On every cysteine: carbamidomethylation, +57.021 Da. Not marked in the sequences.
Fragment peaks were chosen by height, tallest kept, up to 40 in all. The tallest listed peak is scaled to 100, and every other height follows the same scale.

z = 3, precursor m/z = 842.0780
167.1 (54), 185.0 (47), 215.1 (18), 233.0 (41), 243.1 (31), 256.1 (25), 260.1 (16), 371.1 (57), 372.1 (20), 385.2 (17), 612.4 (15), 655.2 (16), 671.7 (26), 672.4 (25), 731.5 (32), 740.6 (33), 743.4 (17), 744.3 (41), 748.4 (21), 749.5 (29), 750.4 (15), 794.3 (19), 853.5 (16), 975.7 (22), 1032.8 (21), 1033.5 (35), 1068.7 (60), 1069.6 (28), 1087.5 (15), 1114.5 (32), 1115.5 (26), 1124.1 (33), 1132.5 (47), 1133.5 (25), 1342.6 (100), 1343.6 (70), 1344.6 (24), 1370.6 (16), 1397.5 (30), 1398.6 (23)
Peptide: EMQADDELLHPLGPDDK[+8.0142]NIETK[+8.0142]
Chance of being right: 0.99
Precursor error: -0.5 ppm
Intensity explained: 57%
From protein: Serine/threonine-protein kinase RIO2 (RIOK2, Q9BVS4)
Protein positions: 308-329
Species: Homo sapiens
Observed mass: 2523.212 Da
Peak assignments: y12 at 1342.6, y12 M+1 at 1343.6, y19²⁺ at 1068.7, b3-H2O at 371.1, y10 at 1132.5, a2 at 233.0, y13²⁺ at 740.6, y13-H2O²⁺ or y6-NH3 at 731.5, b2-H2O at 243.1, y20-H2O³⁺ at 749.5, y12²⁺ at 671.7, y2 at 256.1, y10 M+1 at 1133.5, y17²⁺ at 975.7, y18²⁺ at 1032.8, y6 at 748.4, b3-H2O M+1 at 372.1, y3 at 385.2, y15²⁺ at 853.5, y5 at 612.4

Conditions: Material from Homo sapiens was analysed. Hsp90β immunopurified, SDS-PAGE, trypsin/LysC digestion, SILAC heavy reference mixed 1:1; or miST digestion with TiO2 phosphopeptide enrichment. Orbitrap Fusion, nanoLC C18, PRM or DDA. Spectra from Orbitrap Fusion. The fragment scans are low resolution (about ±0.5 m/z).